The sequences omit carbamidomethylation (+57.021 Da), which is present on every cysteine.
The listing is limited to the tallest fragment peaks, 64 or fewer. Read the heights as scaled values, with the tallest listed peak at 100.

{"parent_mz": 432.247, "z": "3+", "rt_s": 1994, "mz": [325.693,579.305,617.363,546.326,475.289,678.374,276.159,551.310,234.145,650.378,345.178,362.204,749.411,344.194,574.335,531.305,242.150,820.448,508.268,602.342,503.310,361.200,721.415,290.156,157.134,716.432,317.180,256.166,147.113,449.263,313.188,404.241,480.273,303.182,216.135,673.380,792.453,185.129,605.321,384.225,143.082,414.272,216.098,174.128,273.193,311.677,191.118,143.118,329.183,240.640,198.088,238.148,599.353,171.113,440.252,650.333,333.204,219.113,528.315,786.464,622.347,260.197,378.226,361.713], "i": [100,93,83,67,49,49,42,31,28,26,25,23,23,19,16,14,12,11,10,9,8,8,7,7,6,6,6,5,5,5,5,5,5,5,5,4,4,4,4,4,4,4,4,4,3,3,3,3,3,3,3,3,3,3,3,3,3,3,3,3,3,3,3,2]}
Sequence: FGRFAVAALQSK
Conf.: 99%
Alternatives: -
Elemental formula: C60H95N17O15
Calculated mass: 1293.7194 Da
Backbone bonds with an ion: 10 of 11
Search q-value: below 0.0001
Order not fixed by the main ion series: G2-R3
Labelled peaks: int. AA at 143.082, int. AV-CO at 143.118, y1 at 147.113, int. AL-CO at 157.134, int. AV at 171.113, int. AL at 185.129, int. FA-CO at 191.118, int. QS-H2O at 198.088, int. QS at 216.098, y2-H2O at 216.135, int. FA at 219.113, y2 at 234.145, y4++ at 238.148, int. LQ at 242.150, int. AAL at 256.166, b5++ at 290.156, int. ALQ at 313.188, int. LQS at 329.183, a3 at 333.204, y3-H2O at 344.194, y3-NH3 at 345.178, b3 at 361.200, y3 at 362.204, int. AALQ at 384.225, y4 at 475.289, a4 at 480.273, b4 at 508.268, y5-H2O at 528.315, y5 at 546.326, a5 at 551.310, y11++ at 574.335, b5 at 579.305, y6-H2O at 599.353, y6 at 617.363, a6 at 650.378, b6 at 678.374, y7 at 716.432, a7 at 721.415, b7 at 749.411, a8 at 792.453, b8 at 820.448

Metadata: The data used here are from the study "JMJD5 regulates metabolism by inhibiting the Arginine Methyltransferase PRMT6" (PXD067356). The study covers Homo sapiens and Mus musculus. Sample details: genotype: JMJD5 catalytically dead mutant. Proteins were proteolysed with trypsin. Tandem mass spectra were obtained on Orbitrap Fusion Lumos by means of HCD fragmentation.